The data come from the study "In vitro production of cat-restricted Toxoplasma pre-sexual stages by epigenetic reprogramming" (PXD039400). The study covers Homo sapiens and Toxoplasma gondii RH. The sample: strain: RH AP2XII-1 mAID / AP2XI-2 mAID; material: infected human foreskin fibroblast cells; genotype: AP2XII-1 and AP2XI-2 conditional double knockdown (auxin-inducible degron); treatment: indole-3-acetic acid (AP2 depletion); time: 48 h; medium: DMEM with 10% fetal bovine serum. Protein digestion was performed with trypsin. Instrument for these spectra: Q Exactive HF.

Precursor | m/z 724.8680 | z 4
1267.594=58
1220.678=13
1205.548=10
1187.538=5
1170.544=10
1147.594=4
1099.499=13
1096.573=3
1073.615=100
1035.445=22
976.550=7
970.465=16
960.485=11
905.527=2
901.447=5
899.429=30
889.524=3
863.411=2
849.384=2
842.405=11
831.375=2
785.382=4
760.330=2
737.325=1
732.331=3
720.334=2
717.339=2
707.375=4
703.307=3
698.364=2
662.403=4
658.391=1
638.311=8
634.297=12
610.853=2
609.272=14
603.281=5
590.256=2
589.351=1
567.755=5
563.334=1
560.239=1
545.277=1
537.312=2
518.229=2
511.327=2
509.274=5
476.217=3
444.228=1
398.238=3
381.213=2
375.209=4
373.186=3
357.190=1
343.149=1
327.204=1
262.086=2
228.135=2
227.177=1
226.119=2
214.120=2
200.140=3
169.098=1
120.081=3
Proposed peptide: NM[+15.9949]ITGTSQADVALLVVPAEAGGFEGAFSK
Probability: 99%
Mods: oxidation on M2; Chemical formula: C127H202N32O43S; Precursor error: +3.6 ppm; Matched intensity: 49%; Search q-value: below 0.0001; Species: Toxoplasma gondii; Order not shown by the fragments: N1-M2, I3-T4, G5-T6, S7-Q8, A9-D10, V11-A12, L13-V16, G25-A26, F27-K29
Peaks accounted for:
- imm(F), 120.081
- int. PA, 169.098
- int. LL, 227.177
- b(2), 262.086
- y(3), 381.213
- b(4), 476.217
- y(5), 509.274
- b(6), 634.297
- y(6), 638.311
- b(7)-H2O, 703.307
- y(7), 785.382
- b(8)-H2O, 831.375
- y(8), 842.405
- b(8), 849.384
- y(9), 899.429
- y(10), 970.465
- b(10), 1035.445
- y(11), 1099.499
- y(12), 1170.544
- b(12)-H2O, 1187.538
- b(12), 1205.548
- y(13), 1267.594